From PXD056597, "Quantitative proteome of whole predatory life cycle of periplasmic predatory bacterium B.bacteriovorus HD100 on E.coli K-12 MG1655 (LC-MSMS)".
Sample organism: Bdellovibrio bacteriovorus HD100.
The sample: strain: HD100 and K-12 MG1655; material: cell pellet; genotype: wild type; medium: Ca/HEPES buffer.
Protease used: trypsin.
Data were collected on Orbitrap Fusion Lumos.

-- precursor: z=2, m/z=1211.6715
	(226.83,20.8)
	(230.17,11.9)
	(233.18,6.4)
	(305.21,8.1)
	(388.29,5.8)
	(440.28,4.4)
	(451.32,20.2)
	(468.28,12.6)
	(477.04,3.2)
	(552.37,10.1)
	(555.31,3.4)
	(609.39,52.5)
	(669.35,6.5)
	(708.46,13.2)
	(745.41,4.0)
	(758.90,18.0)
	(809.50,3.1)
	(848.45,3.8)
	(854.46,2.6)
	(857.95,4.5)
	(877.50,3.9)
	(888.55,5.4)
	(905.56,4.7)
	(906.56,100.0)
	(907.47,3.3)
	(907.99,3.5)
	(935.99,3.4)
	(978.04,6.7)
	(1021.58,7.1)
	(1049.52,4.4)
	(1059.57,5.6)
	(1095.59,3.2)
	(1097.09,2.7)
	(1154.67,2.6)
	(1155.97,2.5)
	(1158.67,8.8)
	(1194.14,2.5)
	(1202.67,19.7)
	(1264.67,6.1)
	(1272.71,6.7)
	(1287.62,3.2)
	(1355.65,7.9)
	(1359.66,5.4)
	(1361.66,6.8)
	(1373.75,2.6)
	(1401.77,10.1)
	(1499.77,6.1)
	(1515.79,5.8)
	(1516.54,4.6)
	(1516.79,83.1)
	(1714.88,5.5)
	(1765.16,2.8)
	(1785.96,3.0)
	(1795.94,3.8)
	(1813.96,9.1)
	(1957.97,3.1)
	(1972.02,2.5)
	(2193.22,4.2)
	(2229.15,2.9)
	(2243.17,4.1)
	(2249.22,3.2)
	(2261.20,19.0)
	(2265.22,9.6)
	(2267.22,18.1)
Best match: (+304.21)-YSNGK(+304.21)NEDPTVGTK(+304.21)
Confidence in the match: 99%
Mods: a TMTpro tag on the N-terminus, a TMTpro tag on K5 and a TMTpro tag on K14 | Error: -1.5 ppm | Share of listed intensity explained: 69% | Bond coverage: 12 of 13 | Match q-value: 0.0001 | Species: Bdellovibrio bacteriovorus
Matched peaks: 305.21: tag ion; 440.28: a1; 451.32: y1; 468.28: b1; 552.37: y2; 555.31: b2; 609.39: y3; 669.35: b3; 708.46: y4; 758.90: b8^2+; 809.50: y5; 857.95: b10^2+; 877.50: y11^2+; 888.55: y6-18; 906.56: y6; 935.99: b12^2+; 978.04: y13^2+; 1021.58: y7; 1158.67: b5; 1202.67: prec-18^2+; 1264.67: y9; 1272.71: b6; 1401.77: b7; 1499.77: b8-17; 1516.79: b8; 1714.88: b10; 1785.96: a11; 1795.94: b11-18; 1813.96: b11; 1972.02: b13